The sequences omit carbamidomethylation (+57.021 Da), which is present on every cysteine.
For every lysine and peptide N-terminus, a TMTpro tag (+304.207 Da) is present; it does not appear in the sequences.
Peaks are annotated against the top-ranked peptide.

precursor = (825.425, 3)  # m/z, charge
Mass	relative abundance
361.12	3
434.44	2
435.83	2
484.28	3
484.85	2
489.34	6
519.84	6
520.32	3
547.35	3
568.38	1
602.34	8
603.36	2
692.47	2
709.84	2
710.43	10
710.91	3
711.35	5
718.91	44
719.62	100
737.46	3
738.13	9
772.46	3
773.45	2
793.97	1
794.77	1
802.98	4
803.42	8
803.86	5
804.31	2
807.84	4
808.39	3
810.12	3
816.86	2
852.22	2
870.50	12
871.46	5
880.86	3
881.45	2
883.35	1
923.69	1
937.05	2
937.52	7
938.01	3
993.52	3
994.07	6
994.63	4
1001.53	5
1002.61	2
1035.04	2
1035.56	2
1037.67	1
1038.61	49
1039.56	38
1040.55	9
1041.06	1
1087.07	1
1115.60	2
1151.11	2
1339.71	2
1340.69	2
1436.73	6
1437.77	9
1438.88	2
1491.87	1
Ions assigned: 1038.61 -> b6 | 718.91 -> y13^2+ | 1039.56 -> b6 isotope | 870.50 -> b4 | 710.43 -> b3 | 602.34 -> y5 | 1436.73 -> y13 | 489.34 -> y4 | 1001.53 -> y9 | 802.98 -> y15^2+ | 361.12 -> y3 | 547.35 -> b2 | 772.46 -> y7 | 737.46 -> b10^2+ | 993.52 -> b15^2+ | 1002.61 -> y9 isotope | 692.47 -> b3-H2O | 603.36 -> y5 isotope | 1339.71 -> y12 | 773.45 -> y7 isotope
Top hit: EIYCPAPPQIDNGIIQGER
Confidence in the match: 0.99
Molecular formula: C102[13C]7H173N27[15N]2O34S | Share of listed intensity explained: 46% | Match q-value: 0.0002 | Protein match: Complement decay-accelerating factor (CD55, P08174)

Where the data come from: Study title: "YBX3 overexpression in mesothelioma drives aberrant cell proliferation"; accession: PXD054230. The sample originates from Homo sapiens. OOPS (AGPC phase partition) interfaces and inputs solubilised in RapiGest, reduced, alkylated, trypsin digested, TMTpro labelled, high-pH reverse-phase fractionated; nano-LC C18 on Orbitrap Eclipse, DDA with TMT MS2/MS3. Conditions of this sample: material: cultured cells; extract: OOPS interface (RNA-bound proteins); mixed conditions: mesothelioma patient-derived cell lines 7T, 8T, 13T and healthy primary control cells. Digestion: trypsin. Ions fragmented via CID. Fragment tolerance: 0.5 m/z.